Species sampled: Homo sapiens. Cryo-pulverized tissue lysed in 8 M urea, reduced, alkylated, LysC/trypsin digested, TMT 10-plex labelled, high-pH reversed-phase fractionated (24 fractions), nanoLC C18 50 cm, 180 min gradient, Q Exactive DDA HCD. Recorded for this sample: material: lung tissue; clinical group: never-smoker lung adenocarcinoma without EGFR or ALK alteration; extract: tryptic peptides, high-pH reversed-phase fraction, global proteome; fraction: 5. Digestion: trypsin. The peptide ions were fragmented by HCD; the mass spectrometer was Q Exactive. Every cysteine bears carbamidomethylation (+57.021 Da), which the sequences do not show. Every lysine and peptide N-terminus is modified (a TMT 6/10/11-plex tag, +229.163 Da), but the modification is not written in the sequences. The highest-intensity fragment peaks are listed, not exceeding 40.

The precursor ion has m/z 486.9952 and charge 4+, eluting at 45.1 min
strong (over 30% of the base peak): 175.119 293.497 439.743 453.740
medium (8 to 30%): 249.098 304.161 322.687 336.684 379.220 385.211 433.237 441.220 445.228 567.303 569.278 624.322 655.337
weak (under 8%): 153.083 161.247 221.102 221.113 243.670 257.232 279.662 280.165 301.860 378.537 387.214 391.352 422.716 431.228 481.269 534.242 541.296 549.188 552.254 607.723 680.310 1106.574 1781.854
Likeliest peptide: GRDNPHINNEQHER
Est. probability: 0.99
Mods: only the fixed ones
Chemical formula: C76[13C]4H126N29[15N]O27
Calculated monoisotopic mass: 1943.9513 Da
Explained intensity: 56%
Cleavages seen: 10 of 13
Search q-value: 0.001
Observed mass: 1943.952 Da
Order not fixed by the main ion series: G1-D3, I7-N8
Fragment ions: 453.740 is b6^2, 175.119 is y1, 304.161 is y2, 441.220 is y3, 624.322 is b9^2, 655.337 is b4-NH3, 569.278 is y4, 385.211 is b5^2, 445.228 is b6-NH3^2, 336.684 is b4^2, 567.303 is b8^2, 552.254 is y4-NH3, 221.113 is y3^2, 279.662 is b3^2, 378.537 is b8^3, 680.310 is y5-H2O, 541.296 is b3-NH3